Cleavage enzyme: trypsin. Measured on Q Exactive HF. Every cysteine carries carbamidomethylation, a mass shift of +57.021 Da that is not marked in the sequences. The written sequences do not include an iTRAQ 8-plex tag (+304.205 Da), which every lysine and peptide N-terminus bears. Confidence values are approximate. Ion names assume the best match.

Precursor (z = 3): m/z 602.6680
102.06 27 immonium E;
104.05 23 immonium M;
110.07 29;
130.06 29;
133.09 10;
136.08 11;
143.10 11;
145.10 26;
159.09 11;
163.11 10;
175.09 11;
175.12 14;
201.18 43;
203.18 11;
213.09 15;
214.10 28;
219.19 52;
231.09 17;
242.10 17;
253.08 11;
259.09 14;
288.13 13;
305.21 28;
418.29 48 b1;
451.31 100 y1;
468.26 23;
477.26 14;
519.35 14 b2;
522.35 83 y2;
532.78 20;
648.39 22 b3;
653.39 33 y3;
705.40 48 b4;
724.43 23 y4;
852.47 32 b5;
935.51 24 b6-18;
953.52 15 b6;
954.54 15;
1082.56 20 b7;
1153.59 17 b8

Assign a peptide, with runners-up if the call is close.
1) LTEGFTEAMAK - high